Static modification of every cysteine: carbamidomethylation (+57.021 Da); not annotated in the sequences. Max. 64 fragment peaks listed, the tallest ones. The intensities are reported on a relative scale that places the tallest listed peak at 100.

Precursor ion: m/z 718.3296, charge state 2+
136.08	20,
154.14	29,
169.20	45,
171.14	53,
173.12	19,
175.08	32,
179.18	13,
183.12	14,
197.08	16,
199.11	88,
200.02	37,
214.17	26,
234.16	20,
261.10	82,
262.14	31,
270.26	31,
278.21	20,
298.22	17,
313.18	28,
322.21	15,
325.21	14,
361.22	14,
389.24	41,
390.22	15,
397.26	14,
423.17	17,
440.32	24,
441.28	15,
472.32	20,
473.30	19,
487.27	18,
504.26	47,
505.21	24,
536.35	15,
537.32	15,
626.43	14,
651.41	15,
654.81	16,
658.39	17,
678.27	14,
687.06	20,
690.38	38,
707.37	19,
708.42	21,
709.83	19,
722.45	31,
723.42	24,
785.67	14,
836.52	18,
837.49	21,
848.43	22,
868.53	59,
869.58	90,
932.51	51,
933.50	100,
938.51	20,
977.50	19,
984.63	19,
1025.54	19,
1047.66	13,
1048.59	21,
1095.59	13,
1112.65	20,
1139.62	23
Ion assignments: 175.08 y1; 261.10 b2; 361.22 a3; 389.24 y3 or b3; 487.27 b4-17; 504.26 b4; 536.35 y4; 651.41 y5; 722.45 y6; 932.51 y8; 1047.66 y9
Call: (ac)-SMQDPIADM(ox)LTR
Confidence: 99%
Precursor error: -2.5 ppm | Share of listed intensity explained: 21% | Bond coverage: 7 of 11 | Measured neutral mass: 1434.645 Da | Order not shown by the fragments: S1-M2, P5-I6, M9-T11

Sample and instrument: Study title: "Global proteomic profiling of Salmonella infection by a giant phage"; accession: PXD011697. Conditions of this sample: organism: Salmonella enterica serovar Typhimurium; material: cells; medium: M9CA medium with glucose. Digestion protease: trypsin. Instrument for these spectra: Orbitrap Fusion Lumos. Fragment m/z values are accurate only to about 0.5.